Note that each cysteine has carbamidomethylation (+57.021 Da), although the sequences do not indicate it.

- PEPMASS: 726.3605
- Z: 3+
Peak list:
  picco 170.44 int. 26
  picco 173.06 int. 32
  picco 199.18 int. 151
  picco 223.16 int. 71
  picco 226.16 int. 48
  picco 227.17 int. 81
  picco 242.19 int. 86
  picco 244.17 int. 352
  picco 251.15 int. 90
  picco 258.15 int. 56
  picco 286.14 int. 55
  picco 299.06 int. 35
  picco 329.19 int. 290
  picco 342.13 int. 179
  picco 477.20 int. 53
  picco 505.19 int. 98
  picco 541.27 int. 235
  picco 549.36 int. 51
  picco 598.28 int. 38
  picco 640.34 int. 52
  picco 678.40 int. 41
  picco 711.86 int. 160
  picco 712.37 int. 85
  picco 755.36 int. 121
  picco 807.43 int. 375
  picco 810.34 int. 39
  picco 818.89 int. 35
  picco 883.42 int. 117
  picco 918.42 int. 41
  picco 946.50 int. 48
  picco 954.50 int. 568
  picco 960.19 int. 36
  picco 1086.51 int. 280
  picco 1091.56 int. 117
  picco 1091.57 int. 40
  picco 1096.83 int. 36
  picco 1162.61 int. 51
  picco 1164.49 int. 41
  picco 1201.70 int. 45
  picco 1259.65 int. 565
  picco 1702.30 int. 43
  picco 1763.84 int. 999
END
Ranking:
- N(deam)GLKPEDYPAHFEEVRFK - 0.98
Monoisotopic mass: 2176.0589 Da | Precursor error: +0.3 ppm | Matched intensity: 65% | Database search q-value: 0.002 | Precursor neutral mass: 2176.060 Da | Stretches of unproven order: N1-G2, P5-E6, E14-K18
Matched peaks:
y(5)+ 678.40
y(6)+ 807.43
y(7)+ 954.50
y(8)+ 1091.57
y(9)+ 1162.61
y(10)+ 1259.65
y(11)++ 711.86
y(14)+ 1763.84
b(2)+ 173.06
b(3)+ 286.14
b(6)+ 640.34
b(7)+ 755.36
b(8)+ 918.42
b(10)+ 1086.51
a(3)+ 258.15
internal KP 226.16
internal LK 242.19
internal PED 342.13
internal PEDY 505.19

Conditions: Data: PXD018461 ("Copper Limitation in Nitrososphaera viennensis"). The sample was sourced from Nitrososphaera viennensis EN76. Recorded for this sample: strain: EN76; material: cells; treatment: copper limitation (TETA chelator); time: 13 days; extract: TRIzol protein extract. Protein digestion was performed with trypsin. Measurements were performed with Q Exactive Plus as the instrument. Charge deconvolution was applied to those fragments whose charge was readable.